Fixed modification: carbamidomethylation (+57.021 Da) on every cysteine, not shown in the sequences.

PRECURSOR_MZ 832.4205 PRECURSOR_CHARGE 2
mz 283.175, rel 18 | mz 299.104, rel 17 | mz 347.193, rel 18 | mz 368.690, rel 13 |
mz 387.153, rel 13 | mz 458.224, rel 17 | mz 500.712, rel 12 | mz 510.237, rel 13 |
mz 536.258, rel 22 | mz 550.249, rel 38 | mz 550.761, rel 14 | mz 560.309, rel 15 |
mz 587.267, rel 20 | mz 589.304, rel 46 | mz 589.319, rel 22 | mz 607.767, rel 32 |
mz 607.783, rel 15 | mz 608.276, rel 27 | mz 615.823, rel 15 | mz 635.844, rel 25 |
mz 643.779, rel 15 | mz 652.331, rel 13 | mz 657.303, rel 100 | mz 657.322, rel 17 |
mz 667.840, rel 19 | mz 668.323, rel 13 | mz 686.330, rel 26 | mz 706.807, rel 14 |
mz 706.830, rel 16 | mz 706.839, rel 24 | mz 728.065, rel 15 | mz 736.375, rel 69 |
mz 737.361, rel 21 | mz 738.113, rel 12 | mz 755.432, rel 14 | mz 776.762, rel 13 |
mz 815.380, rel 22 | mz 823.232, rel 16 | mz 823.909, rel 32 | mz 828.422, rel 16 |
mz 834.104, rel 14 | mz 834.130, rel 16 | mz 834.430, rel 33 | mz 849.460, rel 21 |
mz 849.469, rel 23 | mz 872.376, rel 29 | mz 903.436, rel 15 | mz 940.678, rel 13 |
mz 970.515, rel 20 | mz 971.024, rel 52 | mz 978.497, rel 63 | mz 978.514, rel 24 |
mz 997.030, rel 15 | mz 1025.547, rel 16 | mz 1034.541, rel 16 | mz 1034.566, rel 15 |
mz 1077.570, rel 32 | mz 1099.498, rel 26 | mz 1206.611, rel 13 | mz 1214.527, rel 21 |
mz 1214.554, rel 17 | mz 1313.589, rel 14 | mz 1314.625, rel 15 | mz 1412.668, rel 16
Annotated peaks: [(589.304, "y5"), (736.375, "y6 +F"), (849.460, "y7 +L"), (978.497, "y8 +E"), (1077.570, "y9 +V"), (1206.611, "y10 +E"), (667.840, "y11++ +Q"), (458.224, "b4"), (587.267, "b5 +E"), (686.330, "b6 +V"), (815.380, "b7 +E"), (668.323, "b6-H2O"), (823.909, "p-NH3++")]
Candidate sequences:
1. ITDQEVELFSNNVR (near certain)
Modifications: none | Calculated monoisotopic mass: 1662.8213 Da | Precursor error: +3.1 ppm | Matched intensity: 27% | Bonds covered: 7 of 13 | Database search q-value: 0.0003 | Protein: Roadblock/LAMTOR2 domain-containing protein (NEF87_002695, A0ABY6HSC1) | Position in protein: 132-145 | Taxon: Candidatus Lokiarchaeum | Residues the ladder does not order: I1-D3, S10-R14

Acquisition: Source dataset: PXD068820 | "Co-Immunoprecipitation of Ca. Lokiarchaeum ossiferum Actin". organism=Candidatus Lokiarchaeum ossiferum. Sample details: material: formaldehyde-crosslinked cell lysate; treatment: IgG beads (control); extract: immunoprecipitation, on-bead digest. Cleaved with trypsin. Acquisition was done on timsTOF HT.